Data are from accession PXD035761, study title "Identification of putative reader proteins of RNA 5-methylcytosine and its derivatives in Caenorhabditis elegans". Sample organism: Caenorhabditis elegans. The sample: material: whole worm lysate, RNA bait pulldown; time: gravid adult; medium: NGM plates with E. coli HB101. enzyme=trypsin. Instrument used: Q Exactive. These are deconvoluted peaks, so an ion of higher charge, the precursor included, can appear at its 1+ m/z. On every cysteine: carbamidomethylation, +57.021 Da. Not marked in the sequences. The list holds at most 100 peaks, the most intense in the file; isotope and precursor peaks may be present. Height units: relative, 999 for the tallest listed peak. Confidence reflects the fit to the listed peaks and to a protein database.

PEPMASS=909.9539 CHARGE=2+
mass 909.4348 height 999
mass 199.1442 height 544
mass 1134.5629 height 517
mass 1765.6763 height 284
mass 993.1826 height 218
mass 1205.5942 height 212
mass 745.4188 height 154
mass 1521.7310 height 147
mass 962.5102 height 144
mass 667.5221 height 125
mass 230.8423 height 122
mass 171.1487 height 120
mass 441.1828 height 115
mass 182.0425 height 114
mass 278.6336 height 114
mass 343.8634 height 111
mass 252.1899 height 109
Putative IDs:
* VVVSNDAGDADSSAALTVK 90%
Modified residues: none
Formula: C75H127N21O31
Monoisotopic mass: 1817.9007 Da
Error: -4.1 ppm
Neutral mass: 1817.893 Da
Residues whose order the peaks leave open: S4-D6, G8-D9, A10-K19
Peak assignments: a2 (171.15); b2 (199.14); y10 (962.51); y12 (1134.56); y13 (1205.59); y16 (1521.73)